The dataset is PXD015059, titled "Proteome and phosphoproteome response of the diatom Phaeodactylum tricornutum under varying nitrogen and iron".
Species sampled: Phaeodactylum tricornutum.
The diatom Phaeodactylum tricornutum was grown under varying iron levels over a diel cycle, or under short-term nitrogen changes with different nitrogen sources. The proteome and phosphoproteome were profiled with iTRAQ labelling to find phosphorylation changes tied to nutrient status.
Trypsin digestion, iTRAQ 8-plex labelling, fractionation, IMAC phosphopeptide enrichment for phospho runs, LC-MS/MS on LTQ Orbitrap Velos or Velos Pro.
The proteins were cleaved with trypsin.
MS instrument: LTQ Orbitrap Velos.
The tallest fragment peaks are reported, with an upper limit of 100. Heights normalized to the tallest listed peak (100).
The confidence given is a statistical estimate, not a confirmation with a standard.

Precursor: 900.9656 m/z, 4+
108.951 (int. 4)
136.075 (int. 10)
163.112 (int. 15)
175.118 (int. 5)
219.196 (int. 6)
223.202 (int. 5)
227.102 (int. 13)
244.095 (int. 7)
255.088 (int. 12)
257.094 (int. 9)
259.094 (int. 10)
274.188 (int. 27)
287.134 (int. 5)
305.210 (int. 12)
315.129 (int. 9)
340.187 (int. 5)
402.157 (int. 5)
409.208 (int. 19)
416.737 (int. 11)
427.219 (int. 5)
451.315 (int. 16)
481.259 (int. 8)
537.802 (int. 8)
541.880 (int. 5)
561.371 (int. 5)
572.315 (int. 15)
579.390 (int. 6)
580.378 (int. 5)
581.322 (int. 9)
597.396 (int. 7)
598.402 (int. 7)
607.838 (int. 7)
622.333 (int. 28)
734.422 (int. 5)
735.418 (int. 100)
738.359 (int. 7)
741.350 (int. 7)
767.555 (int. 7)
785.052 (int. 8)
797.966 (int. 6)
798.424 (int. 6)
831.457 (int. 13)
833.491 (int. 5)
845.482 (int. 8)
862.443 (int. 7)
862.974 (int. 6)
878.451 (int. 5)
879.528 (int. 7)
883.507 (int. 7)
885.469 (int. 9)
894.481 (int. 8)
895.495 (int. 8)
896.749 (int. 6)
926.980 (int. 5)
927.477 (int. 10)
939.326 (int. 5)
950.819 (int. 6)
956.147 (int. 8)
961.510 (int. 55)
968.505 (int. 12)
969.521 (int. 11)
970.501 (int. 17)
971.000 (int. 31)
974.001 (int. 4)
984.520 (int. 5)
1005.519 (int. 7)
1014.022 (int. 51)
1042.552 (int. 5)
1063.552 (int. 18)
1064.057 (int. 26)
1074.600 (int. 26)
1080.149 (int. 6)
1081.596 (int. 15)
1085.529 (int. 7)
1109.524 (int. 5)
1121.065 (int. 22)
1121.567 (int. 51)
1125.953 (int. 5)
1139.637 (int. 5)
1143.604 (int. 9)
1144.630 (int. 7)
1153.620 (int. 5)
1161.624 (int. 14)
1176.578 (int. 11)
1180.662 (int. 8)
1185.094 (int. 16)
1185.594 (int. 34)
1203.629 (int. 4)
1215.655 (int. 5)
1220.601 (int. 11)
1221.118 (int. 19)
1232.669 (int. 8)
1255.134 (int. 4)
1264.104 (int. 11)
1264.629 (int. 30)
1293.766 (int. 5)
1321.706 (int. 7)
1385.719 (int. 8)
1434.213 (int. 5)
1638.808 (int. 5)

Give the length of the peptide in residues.
Length: 30 residues.

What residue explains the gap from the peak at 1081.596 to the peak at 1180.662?
The gap equals 99.066 and corresponds to valine (V), which has a residue mass of 99.068.

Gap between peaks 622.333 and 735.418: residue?
A difference of 113.085 is observed; it matches leucine or isoleucine (L/I), residue mass 113.084.

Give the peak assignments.
175.12 y1
274.19 y2
831.46 y7
968.51 y8
1081.60 y9
1180.66 y10
1293.77 y11
926.98 y16(2+)
970.50 y17(2+)
1014.02 y18(2+)
1063.55 y19(2+)
1121.07 y20(2+)
1185.09 y21(2+)
1220.60 y22(2+)
956.15 y26(3+)
622.33 b3
735.42 b4
961.51 b6
1074.60 b7
1161.62 b8
1232.67 b9
1385.72 b23(2+)
1005.52 y18-NH3(2+)
1176.58 y21-NH3(2+)
1255.13 y23-H2O(2+)
1143.60 b8-H2O
227.10 internal PE
259.09 internal EE
287.13 internal SAQ
315.13 internal AQD
340.19 internal IPE
427.22 internal TDIP
305.21 intact tag
927.48 y16(2+) iso1
971.00 y17(2+) iso1
1064.06 y19(2+) iso1
1121.57 y20(2+) iso1
1185.59 y21(2+) iso1

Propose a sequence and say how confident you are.
[+304.2054]-TTDIPELSAQDVSSEEATELVIHSLLEN[+0.9840]VR
Est. probability: 95%

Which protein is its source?
Uncharacterized protein (PTTT1_LOCUS12779, A0A8J9X1P6), residues 198 to 227.

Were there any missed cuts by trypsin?
Count: 0.